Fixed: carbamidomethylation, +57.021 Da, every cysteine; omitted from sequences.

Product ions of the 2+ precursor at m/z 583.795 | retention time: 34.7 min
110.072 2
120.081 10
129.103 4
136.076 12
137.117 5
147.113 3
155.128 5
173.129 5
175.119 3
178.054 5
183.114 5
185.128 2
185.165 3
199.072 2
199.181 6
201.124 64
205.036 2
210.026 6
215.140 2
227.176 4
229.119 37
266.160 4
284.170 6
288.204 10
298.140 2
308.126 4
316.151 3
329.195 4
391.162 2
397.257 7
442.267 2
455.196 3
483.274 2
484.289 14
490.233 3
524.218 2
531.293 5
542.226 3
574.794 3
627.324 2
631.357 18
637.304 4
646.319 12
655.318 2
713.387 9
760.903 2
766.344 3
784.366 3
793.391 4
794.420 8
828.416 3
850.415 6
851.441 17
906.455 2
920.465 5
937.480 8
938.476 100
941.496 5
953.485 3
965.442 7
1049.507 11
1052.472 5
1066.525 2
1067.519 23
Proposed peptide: VESGYFSLEK(+8) (very strong, 99%)
Modified residues: a heavy SILAC label on K10
Elemental formula: C47[13C]6H79N9[15N]2O18
Theoretical neutral mass: 1165.5747 Da
Intensity explained: 68%
Bonds covered: 9 of 9
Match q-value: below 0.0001
Source protein: Myosin phosphatase Rho-interacting protein (MPRIP, Q6WCQ1)
Peaks accounted for: 155.128 (y1+), 284.170 (y2+), 397.257 (y3+), 484.289 (y4+), 631.357 (y5+), 794.420 (y6+), 851.441 (y7+), 938.476 (y8+), 1067.519 (y9+), 229.119 (b2+), 316.151 (b3+), 137.117 (y1-H2O+), 266.160 (y2-H2O+), 920.465 (y8-H2O+), 1049.507 (y9-H2O+), 298.140 (b3-H2O+), 201.124 (a2+), 574.794 (prec-H2O++), 308.126 (int SGY), 455.196 (int SGYF), 120.081 (imm F), 136.076 (imm Y)

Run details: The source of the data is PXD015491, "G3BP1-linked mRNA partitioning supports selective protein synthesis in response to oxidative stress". Material from Homo sapiens was analysed. The study asks how the stress granule nucleator G3BP1 partitions mRNAs and proteins under arsenite-induced oxidative stress in prostate cancer PC-3 cells. For proteomics, APEX proximity labelling compared heavy SILAC cells expressing APEX-G3BP1 with light SILAC cells expressing empty APEX vector, with or without arsenite. Biotinylated proteins were pulled down with streptavidin and the light and heavy samples were mixed per run. Recorded for this sample: strain: PC-3; material: cells; extract: streptavidin pull-down of APEX-biotinylated proteins; silac mix: light empty-vector APEX control and heavy APEX-G3BP1. Enzyme: trypsin. Instrument and fragmentation method: Orbitrap Fusion Lumos, HCD.